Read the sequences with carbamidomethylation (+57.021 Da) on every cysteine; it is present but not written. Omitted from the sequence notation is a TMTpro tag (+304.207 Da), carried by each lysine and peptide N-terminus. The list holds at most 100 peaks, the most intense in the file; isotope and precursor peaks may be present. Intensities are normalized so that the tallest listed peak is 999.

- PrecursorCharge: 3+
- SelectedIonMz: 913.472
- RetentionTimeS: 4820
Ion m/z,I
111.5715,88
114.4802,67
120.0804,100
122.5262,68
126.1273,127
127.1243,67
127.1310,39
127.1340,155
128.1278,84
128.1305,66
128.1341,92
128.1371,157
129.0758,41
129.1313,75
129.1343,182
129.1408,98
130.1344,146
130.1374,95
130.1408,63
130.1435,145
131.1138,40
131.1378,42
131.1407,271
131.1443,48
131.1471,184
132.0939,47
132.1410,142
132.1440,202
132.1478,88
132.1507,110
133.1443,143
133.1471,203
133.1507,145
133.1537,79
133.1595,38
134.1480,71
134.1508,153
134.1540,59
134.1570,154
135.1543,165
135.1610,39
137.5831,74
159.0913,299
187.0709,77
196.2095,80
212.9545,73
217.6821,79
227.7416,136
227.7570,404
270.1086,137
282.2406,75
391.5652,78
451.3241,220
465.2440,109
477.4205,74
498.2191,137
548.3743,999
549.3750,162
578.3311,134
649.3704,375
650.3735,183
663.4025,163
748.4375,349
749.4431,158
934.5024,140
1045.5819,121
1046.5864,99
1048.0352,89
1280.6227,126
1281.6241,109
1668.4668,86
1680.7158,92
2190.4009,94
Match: CIAVGESDGSIWNPDGIDPK
Match confidence: secure
Other possibilities: -
Formula: C107[13C]14H190N26[15N]4O39S | Calculated monoisotopic mass: 2737.3878 Da | Bonds covered: 10 of 19 | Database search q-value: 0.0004 | Order not shown by the fragments: G5-E6, S7-S10, I11-N13, P14-I17
Peak assignments: {"126.1273": "tag reporter", "127.1243": "tag reporter", "127.1310": "tag reporter", "127.1340": "tag reporter", "128.1278": "tag reporter", "128.1305": "tag reporter", "128.1341": "tag reporter", "128.1371": "tag reporter", "129.1313": "tag reporter", "129.1343": "tag reporter", "129.1408": "tag reporter", "130.1344": "tag reporter", "130.1374": "tag reporter", "130.1408": "tag reporter", "130.1435": "tag reporter", "131.1378": "tag reporter", "131.1407": "tag reporter", "131.1443": "tag reporter", "131.1471": "tag reporter", "132.1410": "tag reporter", "132.1440": "tag reporter", "132.1478": "tag reporter", "132.1507": "tag reporter", "133.1443": "tag reporter", "133.1471": "tag reporter", "133.1507": "tag reporter", "133.1537": "tag reporter", "134.1480": "tag reporter", "134.1508": "tag reporter", "134.1540": "tag reporter", "134.1570": "tag reporter", "135.1543": "tag reporter", "135.1610": "tag reporter", "159.0913": "imm(W)", "187.0709": "internal GE", "270.1086": "internal PDG", "451.3241": "y1", "465.2440": "b1", "498.2191": "internal PDGID", "548.3743": "y2", "549.3750": "y2 13C", "578.3311": "b2", "649.3704": "b3", "650.3735": "b3 13C", "663.4025": "y3", "748.4375": "b4", "749.4431": "b4 13C", "934.5024": "b6", "1045.5819": "y7", "1046.5864": "y7 13C", "1280.6227": "b10", "1281.6241": "b10 13C"}

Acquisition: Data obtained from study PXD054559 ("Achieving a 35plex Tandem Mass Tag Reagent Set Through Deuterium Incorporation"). Species sampled: Homo sapiens. Experimental condition: material: cells. Digestion enzyme: trypsin. These are HCD spectra.